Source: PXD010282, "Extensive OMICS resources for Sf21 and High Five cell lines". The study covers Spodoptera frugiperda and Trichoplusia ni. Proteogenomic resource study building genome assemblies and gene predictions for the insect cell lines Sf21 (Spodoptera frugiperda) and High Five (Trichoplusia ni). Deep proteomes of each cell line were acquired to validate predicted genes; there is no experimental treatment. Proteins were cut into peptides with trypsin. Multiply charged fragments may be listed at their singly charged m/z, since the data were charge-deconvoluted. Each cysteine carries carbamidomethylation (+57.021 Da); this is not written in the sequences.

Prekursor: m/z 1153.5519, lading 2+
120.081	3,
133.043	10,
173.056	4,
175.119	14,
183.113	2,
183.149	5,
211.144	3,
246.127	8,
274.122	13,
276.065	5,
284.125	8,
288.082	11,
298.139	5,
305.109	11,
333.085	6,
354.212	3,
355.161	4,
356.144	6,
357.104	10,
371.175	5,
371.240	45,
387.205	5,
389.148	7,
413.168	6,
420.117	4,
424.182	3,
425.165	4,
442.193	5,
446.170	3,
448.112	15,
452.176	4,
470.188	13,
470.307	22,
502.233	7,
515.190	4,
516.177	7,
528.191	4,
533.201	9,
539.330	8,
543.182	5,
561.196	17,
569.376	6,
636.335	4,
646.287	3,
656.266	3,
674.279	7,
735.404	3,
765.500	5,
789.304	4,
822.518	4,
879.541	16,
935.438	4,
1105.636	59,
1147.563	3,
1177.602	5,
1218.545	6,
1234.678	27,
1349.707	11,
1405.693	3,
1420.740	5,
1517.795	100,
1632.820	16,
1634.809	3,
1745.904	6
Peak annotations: C(cam) immonium = 133.043, b2 = 173.056, y1 = 175.119, int CL-CO = 246.127, int CL = 274.122, int DC = 276.065, int DPA = 284.125, b3 = 288.082, int GDC = 333.085, y3-NH3 = 354.212, int EPE = 356.144, y3 = 371.240, int CLL = 387.205, int DCL = 389.148, int PADE = 413.168, a4 = 420.117, int GDCL = 446.170, b4 = 448.112, y4 = 470.307, int DCLL = 502.233, a5 = 533.201, b5-H2O = 543.182, b5 = 561.196, y5 = 569.376, a6 = 646.287, b6-H2O = 656.266, b6 = 674.279, y7 = 765.500, b7 = 789.304, y8 = 822.518, y9 = 879.541, y11 = 1105.636, y12 = 1234.678, y13 = 1349.707, y14 = 1420.740, y15 = 1517.795, y16 = 1632.820, y17 = 1745.904
Top hit: DGDCLLDPADEPEGGPVVVPVR, probability 99%
Chemical formula: C98H156N26O36S | Theoretical neutral mass: 2305.0896 Da | Precursor mass error: -0.2 ppm | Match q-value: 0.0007 | Order not shown by the fragments: D1-G2, P12-E13, P16-V17, P20-V21